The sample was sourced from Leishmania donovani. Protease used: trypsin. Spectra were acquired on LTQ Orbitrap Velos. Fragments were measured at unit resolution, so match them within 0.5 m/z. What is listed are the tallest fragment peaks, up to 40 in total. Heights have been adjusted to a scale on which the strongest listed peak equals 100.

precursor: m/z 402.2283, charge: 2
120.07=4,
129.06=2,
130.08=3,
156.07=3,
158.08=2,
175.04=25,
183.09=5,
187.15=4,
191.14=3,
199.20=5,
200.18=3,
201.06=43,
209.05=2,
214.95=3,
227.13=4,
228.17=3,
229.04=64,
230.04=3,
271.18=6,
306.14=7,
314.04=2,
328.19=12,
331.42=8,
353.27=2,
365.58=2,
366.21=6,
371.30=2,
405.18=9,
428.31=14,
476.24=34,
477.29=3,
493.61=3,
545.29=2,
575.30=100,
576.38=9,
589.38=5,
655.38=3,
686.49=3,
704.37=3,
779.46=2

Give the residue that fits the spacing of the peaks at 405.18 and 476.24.
The spacing comes out at 71.06. That corresponds to alanine (A), residue mass 71.04.

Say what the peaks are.
- 175.04: y1
- 306.14: y2
- 405.18: y3
- 476.24: y4
- 575.30: y5
- 704.37: y6
- 229.04: b2
- 328.19: b3
- 158.08: y1-17
- 201.06: a2
- 477.29: y4 13C
- 576.38: y5 13C

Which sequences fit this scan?
VEVAVMR (very strong)